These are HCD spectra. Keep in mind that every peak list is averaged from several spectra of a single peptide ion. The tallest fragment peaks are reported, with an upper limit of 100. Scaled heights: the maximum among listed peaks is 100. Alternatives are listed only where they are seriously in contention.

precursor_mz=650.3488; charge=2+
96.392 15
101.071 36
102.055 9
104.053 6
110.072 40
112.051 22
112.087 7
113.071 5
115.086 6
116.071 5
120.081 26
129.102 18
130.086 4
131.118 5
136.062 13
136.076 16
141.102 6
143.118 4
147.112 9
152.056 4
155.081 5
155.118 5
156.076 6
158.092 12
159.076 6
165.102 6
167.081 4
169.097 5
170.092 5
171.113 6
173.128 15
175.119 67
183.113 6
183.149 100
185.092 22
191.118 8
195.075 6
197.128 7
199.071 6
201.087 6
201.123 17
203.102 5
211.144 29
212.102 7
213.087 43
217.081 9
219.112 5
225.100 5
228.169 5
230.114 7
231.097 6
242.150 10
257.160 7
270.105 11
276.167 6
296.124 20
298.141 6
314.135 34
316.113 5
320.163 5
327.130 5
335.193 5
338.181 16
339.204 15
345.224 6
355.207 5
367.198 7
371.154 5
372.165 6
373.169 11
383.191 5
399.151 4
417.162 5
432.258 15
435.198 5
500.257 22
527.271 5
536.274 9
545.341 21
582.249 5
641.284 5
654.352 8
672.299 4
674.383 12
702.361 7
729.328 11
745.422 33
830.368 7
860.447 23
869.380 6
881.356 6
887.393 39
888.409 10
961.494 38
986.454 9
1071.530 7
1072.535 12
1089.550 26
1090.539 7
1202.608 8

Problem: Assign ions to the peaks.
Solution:
mz,ion
101.071,imm Q
102.055,imm E
112.087,imm R-NH3
158.092,y1-NH3
175.119,y1
183.149,a2
211.144,b2
257.160,y2-NH3
316.113,int. DAE
339.204,b3
345.224,y3
417.162,int. TDAE
432.258,y4
536.274,y10-H2O++
545.341,y5
674.383,y6
745.422,y7
860.447,y8
961.494,y9
1072.535,y10-NH3
1089.550,y10
1090.539,y10 isotope

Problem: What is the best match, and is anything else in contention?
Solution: PLQTDAELSAVR, probability 0.99